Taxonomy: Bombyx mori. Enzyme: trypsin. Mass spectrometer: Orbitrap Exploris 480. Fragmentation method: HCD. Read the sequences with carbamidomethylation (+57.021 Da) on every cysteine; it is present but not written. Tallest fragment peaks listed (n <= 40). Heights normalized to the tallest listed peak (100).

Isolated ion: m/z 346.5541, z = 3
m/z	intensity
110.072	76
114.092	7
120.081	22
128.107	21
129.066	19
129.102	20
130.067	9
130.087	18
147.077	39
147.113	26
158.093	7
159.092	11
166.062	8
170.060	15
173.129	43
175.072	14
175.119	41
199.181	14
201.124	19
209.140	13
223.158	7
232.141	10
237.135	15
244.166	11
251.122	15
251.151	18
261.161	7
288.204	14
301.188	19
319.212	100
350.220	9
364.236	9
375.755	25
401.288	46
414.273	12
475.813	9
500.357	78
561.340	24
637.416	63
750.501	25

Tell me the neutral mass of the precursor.
By the relation M = (m/z − 1.00728) × 3, M is 1036.640 Da.

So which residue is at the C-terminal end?
Arginine, symbol R.

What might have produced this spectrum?
SSLLHVLLR (prob. 0.99)

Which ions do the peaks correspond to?
110.072 → imm. H
147.077 → a2
158.093 → y1-NH3
173.129 → internal SL-CO
175.072 → b2
175.119 → y1
201.124 → internal SL
209.140 → internal HV-CO
223.158 → internal LH-CO
237.135 → internal HV
251.151 → internal LH
288.204 → y2
319.212 → y5 2+
350.220 → internal LHV
364.236 → internal LLH
375.755 → y6 2+
401.288 → y3
475.813 → y8 2+
500.357 → y4
637.416 → y5
750.501 → y6

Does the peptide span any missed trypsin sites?
None were missed.

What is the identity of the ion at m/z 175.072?
That's b2 at m/z 175.072, in other words the first 2 residues (SS), charge 1+.

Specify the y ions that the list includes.
y1, y2, y3, y4, y5, y6 and y8.

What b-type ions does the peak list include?
b2.